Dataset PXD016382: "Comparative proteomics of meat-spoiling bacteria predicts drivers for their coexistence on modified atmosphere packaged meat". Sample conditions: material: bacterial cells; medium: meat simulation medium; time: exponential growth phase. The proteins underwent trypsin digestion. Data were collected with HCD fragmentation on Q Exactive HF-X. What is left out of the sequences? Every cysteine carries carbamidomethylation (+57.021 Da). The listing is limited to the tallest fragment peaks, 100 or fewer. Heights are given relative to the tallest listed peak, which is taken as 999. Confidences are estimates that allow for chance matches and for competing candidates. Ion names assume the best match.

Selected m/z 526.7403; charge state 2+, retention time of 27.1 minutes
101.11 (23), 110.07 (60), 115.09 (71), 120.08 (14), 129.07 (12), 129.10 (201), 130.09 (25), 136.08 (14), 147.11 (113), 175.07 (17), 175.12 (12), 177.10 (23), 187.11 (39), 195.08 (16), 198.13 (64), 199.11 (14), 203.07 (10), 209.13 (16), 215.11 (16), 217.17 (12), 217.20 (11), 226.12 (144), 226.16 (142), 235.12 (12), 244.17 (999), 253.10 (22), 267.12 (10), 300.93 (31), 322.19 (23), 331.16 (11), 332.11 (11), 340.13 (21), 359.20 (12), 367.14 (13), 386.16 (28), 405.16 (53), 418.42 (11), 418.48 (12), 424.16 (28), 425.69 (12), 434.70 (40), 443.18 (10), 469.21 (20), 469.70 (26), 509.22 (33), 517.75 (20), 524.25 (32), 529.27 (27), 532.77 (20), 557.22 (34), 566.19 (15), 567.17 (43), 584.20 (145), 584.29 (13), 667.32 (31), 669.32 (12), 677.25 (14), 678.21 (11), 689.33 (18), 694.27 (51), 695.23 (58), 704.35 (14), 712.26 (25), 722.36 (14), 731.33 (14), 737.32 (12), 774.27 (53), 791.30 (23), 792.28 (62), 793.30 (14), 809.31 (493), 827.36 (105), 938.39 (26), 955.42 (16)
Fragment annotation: {"147.11": "y1", "244.17": "y2", "359.20": "y3", "667.32": "y6", "827.36": "y7", "955.42": "y8", "226.12": "b2", "386.16": "b3", "443.18": "b4", "557.22": "b5", "809.31": "b7", "405.16": "b7++", "129.10": "y1-H2O", "130.09": "y1-NH3", "226.16": "y2-H2O", "938.39": "y8-NH3", "469.70": "y8-NH3++", "677.25": "b6-NH3", "791.30": "b7-H2O", "792.28": "b7-NH3", "198.13": "a2", "253.10": "int HD", "332.11": "int CGN", "367.14": "int NHD", "424.16": "int GNHD", "101.11": "imm. K", "110.07": "imm. H"}
Rank 1: PQCGNHDPK
Confidence: 99%
Formula: C42H65N15O15S | Calculated mass: 1051.4505 Da | Mass error: +14.7 ppm | Backbone bonds with an ion: 8 of 8 | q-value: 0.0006 | Precursor neutral mass: 1051.466 Da | Residues whose order the peaks leave open: none